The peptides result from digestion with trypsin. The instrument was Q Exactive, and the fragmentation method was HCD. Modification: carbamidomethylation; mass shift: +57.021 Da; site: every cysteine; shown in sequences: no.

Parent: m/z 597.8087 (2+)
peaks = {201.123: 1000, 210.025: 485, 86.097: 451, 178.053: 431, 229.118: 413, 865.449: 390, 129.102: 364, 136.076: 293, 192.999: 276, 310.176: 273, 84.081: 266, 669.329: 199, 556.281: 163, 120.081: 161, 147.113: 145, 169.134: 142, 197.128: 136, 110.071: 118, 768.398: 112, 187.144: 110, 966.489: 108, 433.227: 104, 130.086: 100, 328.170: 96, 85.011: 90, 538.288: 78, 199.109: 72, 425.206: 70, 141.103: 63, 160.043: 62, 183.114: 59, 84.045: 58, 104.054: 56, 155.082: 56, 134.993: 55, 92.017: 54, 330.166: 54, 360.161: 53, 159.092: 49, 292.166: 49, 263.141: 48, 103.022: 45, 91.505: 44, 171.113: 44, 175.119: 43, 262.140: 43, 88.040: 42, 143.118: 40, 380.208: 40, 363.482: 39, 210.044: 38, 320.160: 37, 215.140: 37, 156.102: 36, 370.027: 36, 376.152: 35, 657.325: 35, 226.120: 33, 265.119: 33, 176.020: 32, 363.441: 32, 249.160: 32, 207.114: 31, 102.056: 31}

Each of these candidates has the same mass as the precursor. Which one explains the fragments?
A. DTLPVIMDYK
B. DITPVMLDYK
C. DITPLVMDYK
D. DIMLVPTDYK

DITPVMLDYK, option B. How many b and y ions match? 8 for A, 12 for B, 9 for C and 6 for D.

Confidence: firm, 99%
Matched peaks:
84.081  immonium K-NH3
86.097  immonium L/I
88.040  a1
104.054  immonium M
129.102  y1-H2O
130.086  y1-NH3
136.076  immonium Y
147.113  y1
169.134  int. PV-CO
171.113  int. TP-CO
187.144  int. IT-CO
197.128  int. PV
199.109  int. TP
201.123  a2
215.140  int. IT
229.118  b2
292.166  y2-H2O
310.176  y2
328.170  int. PVM
330.166  b3
360.161  int. MLD
425.206  y3
433.227  y7++
538.288  y4
556.281  int. PVMLD
657.325  b6
669.329  y5
768.398  y6
865.449  y7
966.489  y8